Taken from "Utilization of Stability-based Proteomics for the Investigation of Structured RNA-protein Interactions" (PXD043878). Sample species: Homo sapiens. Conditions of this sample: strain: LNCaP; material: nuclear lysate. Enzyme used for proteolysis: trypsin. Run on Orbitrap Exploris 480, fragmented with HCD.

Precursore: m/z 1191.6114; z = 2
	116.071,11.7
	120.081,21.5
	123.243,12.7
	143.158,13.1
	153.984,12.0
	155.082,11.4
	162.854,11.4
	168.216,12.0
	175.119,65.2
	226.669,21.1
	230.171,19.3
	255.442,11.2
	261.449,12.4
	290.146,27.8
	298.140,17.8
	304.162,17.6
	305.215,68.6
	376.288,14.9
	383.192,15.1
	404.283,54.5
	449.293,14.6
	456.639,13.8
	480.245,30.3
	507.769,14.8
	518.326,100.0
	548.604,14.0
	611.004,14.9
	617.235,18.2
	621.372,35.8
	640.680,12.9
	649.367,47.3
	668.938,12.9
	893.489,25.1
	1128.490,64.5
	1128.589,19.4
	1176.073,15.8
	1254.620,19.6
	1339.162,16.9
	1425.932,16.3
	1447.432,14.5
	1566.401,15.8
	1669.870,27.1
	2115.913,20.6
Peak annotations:
120.081 → imm(F)
175.119 → y1
298.140 → int PAE
304.162 → y2
305.215 → intact tag
376.288 → a1
383.192 → int PAVD
404.283 → b1
480.245 → int PPAVD
518.326 → b2
621.372 → a3
649.367 → b3
893.489 → y7-CH4SO
1254.620 → y10
1669.870 → y15-CH4SO
Proposed peptide: (tmtpro)-VNMPPAVDPAEFFVLM(ox)ER (prob. 90%)
Modified residues: a TMTpro tag on the N-terminus and oxidation on M16
Formula: C102[13C]7H169N23[15N]2O30S2
Mass error: -0.1 ppm
Matched intensity: 54%
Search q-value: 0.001
Precursor neutral mass: 2381.208 Da